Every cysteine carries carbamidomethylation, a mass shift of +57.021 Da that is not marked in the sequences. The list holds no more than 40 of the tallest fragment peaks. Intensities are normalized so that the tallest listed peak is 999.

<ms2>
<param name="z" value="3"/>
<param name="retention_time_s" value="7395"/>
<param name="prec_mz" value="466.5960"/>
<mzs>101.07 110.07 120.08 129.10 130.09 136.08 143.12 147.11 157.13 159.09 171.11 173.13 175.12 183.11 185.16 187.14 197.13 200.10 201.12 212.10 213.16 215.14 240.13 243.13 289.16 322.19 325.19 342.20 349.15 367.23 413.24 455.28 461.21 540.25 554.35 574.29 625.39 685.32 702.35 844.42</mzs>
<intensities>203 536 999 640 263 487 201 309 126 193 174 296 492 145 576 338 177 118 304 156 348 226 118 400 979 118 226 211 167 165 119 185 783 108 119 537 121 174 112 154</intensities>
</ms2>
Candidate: LVLEVAAQLGDNR
Confidence in the match: near certain, 99%
Other contenders: none close
Mods: none
Formula: C60H104N18O20
Monoisotopic mass: 1396.7674 Da
Error: -0.9 ppm
Bonds covered: 9 of 12
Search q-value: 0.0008
Precursor neutral mass: 1396.766 Da
Order not shown by the fragments: L1-V2, L3-E4, G10-D11
Fragment annotation: 101.07 [imm Q]; 175.12 [y1]; 185.16 [a2]; 213.16 [b2]; 289.16 [y2]; 342.20 [int VLE]; 413.24 [int LEVA]; 455.28 [b4]; 461.21 [y4]; 554.35 [b5]; 574.29 [y5]; 625.39 [b6]; 685.32 [y6-17]; 702.35 [y6]; 844.42 [y8]

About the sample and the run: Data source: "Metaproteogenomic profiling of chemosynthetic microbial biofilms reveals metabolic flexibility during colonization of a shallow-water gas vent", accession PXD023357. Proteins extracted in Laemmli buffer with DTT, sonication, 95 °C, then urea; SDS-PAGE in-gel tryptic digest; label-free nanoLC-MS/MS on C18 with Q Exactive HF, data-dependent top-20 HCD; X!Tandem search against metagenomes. Digested with trypsin.